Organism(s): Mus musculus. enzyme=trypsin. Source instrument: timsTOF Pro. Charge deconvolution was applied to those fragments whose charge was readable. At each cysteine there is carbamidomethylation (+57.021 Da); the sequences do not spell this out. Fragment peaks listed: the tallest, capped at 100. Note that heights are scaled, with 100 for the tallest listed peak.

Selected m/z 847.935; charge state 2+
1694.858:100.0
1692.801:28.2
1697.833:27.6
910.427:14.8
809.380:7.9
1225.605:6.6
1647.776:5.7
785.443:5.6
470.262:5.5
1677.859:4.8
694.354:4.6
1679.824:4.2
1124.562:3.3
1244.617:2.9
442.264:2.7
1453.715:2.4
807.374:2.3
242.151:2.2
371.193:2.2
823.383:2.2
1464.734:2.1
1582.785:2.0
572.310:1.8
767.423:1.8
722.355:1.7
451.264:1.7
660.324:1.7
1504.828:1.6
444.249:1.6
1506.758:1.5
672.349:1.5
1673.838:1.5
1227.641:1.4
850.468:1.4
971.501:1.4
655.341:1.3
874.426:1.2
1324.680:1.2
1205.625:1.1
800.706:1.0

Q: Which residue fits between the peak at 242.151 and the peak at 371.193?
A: Difference 129.042, in line with glutamate (E) (residue mass 129.043).

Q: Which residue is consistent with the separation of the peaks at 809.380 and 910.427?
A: Taking the difference yields 101.047, in agreement with threonine (T), residue mass 101.048.

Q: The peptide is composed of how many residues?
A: Length: 13 residues.

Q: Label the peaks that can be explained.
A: 242.151 is b2, 371.193 is b3, 442.264 is a4, 451.264 is y3, 470.262 is b4, 694.354 is y5, 767.423 is b6-H2O, 785.443 is b6, 809.380 is y6, 910.427 is y7, 1124.562 is y8, 1225.605 is y9, 1324.680 is y10, 1453.715 is y11, 1694.858 is precursor

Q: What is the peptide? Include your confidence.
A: LQEVTK[hydroxyisobutyryl]TDQDLYR [90%]

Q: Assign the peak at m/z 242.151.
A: m/z: 242.151 | Ion: b2 | Description: the first 2 residues (LQ), charge 1+

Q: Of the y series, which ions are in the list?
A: y3, y5, y6, y7, y8, y9, y10 and y11.